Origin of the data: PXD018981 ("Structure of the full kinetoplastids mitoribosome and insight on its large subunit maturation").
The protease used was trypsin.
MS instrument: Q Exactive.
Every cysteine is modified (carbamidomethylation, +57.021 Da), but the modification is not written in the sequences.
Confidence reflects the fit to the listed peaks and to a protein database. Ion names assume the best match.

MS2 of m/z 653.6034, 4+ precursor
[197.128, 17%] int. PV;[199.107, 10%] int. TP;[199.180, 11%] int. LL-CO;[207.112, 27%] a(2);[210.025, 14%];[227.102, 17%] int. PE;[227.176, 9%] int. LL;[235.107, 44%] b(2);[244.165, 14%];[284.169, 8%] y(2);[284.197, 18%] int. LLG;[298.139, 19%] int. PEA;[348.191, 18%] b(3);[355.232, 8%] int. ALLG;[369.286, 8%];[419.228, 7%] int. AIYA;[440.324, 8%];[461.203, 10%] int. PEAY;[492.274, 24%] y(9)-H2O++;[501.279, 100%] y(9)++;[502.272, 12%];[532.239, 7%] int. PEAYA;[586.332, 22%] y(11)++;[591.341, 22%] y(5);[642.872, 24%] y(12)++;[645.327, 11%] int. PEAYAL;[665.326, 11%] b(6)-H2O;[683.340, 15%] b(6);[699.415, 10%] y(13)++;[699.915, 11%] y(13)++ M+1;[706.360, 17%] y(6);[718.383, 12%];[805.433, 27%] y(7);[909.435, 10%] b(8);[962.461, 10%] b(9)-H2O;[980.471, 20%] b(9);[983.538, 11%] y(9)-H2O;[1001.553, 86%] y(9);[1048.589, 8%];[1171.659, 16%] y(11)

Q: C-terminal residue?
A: Residue: lysine (K).

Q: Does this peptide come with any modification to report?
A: No, none to report.

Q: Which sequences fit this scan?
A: YAIYATPEAYALLGLPVVDHGIHK
Probability: 0.99